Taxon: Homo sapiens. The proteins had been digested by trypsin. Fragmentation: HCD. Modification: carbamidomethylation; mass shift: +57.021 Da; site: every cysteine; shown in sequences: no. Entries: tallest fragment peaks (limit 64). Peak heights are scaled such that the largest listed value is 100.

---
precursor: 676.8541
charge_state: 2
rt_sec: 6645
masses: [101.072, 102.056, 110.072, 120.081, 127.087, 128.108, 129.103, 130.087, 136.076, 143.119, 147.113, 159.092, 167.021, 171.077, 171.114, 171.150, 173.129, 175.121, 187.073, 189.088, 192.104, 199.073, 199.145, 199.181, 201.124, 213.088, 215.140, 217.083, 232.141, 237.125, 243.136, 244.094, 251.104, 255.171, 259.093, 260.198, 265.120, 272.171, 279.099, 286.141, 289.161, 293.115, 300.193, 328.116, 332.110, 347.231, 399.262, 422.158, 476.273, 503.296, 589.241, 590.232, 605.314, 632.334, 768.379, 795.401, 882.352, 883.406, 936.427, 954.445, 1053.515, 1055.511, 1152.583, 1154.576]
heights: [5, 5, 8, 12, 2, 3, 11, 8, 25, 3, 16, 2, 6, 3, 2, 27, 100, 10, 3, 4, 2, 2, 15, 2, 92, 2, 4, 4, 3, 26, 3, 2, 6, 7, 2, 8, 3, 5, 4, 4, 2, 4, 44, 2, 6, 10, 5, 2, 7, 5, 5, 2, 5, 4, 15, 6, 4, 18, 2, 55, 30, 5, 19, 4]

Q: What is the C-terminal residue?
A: Lysine, written K.

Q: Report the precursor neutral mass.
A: The calculation (m/z − 1.00728) × 2 returns 1351.694 Da.

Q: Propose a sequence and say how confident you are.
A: SIVVAN(+0.98)YEESIK [99%]

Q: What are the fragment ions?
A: {"147.11": "y(1)", "260.20": "y(2)", "347.23": "y(3)", "476.27": "y(4)", "605.31": "y(5)", "768.38": "y(6)", "883.41": "y(7)", "954.45": "y(8)", "1053.52": "y(9)", "1152.58": "y(10)", "201.12": "b(2)", "300.19": "b(3)", "399.26": "b(4)", "129.10": "y(1)-H2O", "130.09": "y(1)-NH3", "936.43": "y(8)-H2O", "173.13": "a(2)", "143.12": "int(VA-CO)", "171.11": "int(VA)", "171.15": "int(VV-CO)", "187.07": "int(AN(+0.98))", "189.09": "int(ES-CO)", "199.07": "int(ES-H2O)", "199.15": "int(VV)", "217.08": "int(ES)", "251.10": "int(N(+0.98)Y-CO)", "259.09": "int(EE)", "265.12": "int(YE-CO)", "279.10": "int(N(+0.98)Y)", "286.14": "int(VAN(+0.98))", "293.12": "int(YE)", "422.16": "int(YEE)", "102.06": "immonium E", "136.08": "immonium Y"}